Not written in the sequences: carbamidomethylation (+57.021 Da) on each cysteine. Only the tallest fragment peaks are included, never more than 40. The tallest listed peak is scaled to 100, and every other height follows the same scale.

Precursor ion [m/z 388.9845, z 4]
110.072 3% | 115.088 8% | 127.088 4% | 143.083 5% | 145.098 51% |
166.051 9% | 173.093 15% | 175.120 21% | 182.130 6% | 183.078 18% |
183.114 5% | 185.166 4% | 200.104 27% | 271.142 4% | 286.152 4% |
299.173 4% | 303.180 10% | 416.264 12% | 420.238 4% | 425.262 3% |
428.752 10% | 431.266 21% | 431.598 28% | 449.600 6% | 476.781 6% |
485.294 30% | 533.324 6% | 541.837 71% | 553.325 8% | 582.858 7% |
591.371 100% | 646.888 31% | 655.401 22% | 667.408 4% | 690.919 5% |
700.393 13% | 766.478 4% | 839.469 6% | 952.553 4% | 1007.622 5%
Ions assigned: {"imm(H)": 110.072, "int. AA-CO": 115.088, "int. AA": 143.083, "a(2)": 145.098, "b(2)": 173.093, "y(1)": 175.120, "int. AQ": 200.104, "int. AAQ": 271.142, "y(2)-NH3": 286.152, "int. AQV": 299.173, "y(2)": 303.180, "y(3)": 416.264, "y(6)-NH3^2+": 420.238, "y(6)^2+": 428.752, "y(7)-NH3^2+": 476.781, "y(7)^2+": 485.294, "y(8)-NH3^2+": 533.324, "y(8)^2+": 541.837, "y(4)": 553.325, "y(9)-NH3^2+": 582.858, "y(9)^2+": 591.371, "y(10)-NH3^2+": 646.888, "y(10)^2+": 655.401, "y(11)^2+": 690.919, "y(5)": 700.393, "y(6)-NH3": 839.469, "y(7)-NH3": 952.553}
Candidate: TAAQVLIRFHIQR
Confidence: 0.99
Mods: none; Theoretical neutral mass: 1551.8998 Da; Explained intensity: 81%; Species: Homo sapiens; Observed mass: 1551.909 Da; Order not shown by the fragments: T1-A2

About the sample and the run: Origin (species): Homo sapiens. Proteolysis: trypsin. Method used for fragmentation: HCD.